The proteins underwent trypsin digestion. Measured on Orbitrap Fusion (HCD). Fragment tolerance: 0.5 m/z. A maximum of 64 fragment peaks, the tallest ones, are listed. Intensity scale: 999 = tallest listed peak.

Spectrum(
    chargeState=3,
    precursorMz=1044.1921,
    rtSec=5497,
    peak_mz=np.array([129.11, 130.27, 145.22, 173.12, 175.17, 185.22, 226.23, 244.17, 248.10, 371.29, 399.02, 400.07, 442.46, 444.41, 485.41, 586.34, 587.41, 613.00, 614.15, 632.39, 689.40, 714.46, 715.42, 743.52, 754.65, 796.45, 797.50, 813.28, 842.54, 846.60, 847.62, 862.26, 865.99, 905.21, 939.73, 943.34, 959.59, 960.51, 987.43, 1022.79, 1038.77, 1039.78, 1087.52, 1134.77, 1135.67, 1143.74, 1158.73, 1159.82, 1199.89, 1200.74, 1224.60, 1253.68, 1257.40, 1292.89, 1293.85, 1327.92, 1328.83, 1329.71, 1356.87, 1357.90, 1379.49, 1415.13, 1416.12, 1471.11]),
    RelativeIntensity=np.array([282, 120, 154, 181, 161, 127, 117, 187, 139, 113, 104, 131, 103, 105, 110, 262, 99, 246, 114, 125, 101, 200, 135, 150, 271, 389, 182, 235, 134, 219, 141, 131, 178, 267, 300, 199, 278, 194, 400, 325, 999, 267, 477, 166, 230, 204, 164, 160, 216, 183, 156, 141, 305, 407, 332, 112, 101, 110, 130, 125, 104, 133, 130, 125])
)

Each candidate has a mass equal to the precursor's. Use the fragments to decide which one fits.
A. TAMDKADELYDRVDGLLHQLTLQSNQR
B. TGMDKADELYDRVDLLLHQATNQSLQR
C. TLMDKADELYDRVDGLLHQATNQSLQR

Option A: TAMDKADELYDRVDGLLHQLTLQSNQR. Matches among the b and y ions: 20 for A, 5 for B and 5 for C.

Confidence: very strong
Interpreted peaks: {"145.22": "a2", "173.12": "b2", "175.17": "y1", "613.00": "y10²⁺", "632.39": "y5", "754.65": "y13²⁺", "796.45": "b21³⁺", "846.60": "y7", "847.62": "y7 iso1", "862.26": "b8 or y22³⁺", "939.73": "y16²⁺", "959.59": "y8", "960.51": "y8 iso1", "1022.79": "b18²⁺", "1087.52": "y9", "1199.89": "y20²⁺", "1224.60": "y10", "1253.68": "b11", "1257.40": "y21²⁺", "1292.89": "y22²⁺", "1356.87": "y23²⁺", "1415.13": "b25²⁺"}